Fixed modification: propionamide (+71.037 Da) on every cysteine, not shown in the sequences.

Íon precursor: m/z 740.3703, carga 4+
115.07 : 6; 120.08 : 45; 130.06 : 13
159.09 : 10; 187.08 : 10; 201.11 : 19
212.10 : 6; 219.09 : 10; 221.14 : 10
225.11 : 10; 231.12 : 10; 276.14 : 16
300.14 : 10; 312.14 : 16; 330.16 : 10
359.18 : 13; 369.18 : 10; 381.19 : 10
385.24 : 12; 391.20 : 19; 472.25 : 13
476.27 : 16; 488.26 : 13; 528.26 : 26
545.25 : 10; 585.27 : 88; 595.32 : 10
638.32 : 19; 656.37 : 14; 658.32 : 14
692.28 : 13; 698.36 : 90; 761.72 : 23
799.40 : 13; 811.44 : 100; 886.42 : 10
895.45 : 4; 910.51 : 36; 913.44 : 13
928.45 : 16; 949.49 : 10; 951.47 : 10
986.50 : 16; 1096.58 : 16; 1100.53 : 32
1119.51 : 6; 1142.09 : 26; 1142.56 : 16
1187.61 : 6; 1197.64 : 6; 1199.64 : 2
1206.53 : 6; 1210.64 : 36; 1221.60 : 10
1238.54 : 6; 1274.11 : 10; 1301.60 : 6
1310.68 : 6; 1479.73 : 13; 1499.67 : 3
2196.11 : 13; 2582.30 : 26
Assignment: GAFTGEISPAMIKDCGVNWVILGHSER
How sure: probable
Next best: none found
Modified residues: only the fixed ones; Calculated monoisotopic mass: 2957.4528 Da; Precursor error: -0.2 ppm; Share of listed intensity explained: 57%; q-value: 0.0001; From protein: Triosephosphate isomerase (tpi1b, A0A8P4KHR7); Protein's organism: Dicentrarchus labrax
Annotation:
mz,ion
120.08,imm(F)
159.09,imm(W)
300.14,internal-PAM
359.18,b_4-H2O
528.26,y_4
585.27,y_5
658.32,b_7-H2O
698.36,y_6
761.72,y_20^3
799.40,y_21^3
811.44,y_7
910.51,y_8
913.44,b_10-H2O
1096.58,y_9
1142.09,y_20^2
1187.61,b_22^2
1210.64,y_10
1479.73,precursor^2
2196.11,y_19
2582.30,y_23

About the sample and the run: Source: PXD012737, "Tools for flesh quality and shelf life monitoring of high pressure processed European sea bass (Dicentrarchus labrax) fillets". The sample was sourced from Dicentrarchus labrax. Myofibrillar (Tris/DTT/SDS) or sarcoplasmic (Tris) muscle extracts, acrylamide alkylation, short-GeLC in-gel trypsin digestion, C18 cleanup; nanoLC ChromXP C18 45 min gradient, TripleTOF 5600, IDA library of pooled mixture then SWATH per pool. Conditions of this sample: run type: pooled QC. The proteins had been digested by trypsin. Source instrument: TripleTOF 5600.